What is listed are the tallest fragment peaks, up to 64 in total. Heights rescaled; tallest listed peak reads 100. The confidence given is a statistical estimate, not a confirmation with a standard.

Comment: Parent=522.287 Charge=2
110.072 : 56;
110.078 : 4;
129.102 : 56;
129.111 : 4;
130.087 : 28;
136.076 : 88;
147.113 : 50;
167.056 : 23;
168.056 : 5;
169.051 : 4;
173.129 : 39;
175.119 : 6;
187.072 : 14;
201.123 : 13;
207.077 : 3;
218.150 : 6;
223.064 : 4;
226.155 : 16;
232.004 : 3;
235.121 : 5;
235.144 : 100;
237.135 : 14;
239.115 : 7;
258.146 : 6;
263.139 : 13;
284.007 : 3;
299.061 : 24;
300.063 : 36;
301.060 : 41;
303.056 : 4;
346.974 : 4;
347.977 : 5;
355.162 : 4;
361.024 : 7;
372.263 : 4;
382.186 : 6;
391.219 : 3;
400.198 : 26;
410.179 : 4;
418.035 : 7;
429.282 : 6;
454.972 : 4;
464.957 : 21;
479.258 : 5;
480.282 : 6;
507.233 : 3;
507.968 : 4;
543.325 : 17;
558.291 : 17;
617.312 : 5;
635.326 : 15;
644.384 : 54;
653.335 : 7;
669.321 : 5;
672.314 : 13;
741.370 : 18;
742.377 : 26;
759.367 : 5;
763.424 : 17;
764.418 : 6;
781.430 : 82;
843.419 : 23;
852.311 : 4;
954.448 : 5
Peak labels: imm. H 110.072; y1-H2O+ 129.102; y1-NH3+ 130.087; imm. Y 136.076; y1+ 147.113; internal PK 226.155; a2+ 235.144; internal VH 237.135; internal HT 239.115; b2+ 263.139; y3+ 372.263; b3-H2O+ 382.186; y7++ 391.219; b3+ 400.198; internal HTNG 410.179; y4+ 429.282; y5+ 543.325; b6+ 672.314; y7-H2O+ 763.424; y7+ 781.430
Proposed sequence: YVHTNGPKK - confident
Calculated monoisotopic mass: 1042.5560 Da
Backbone bonds with an ion: 6 of 8
From protein: ATP-dependent RNA helicase DHX30 (DHX30, Q7L2E3)
Protein positions: 76-84

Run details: The material is from Homo sapiens. Experimental condition: strain: HEK293T; material: cells; method: Q Exactive, data-dependent MS/MS. Fragmentation = HCD.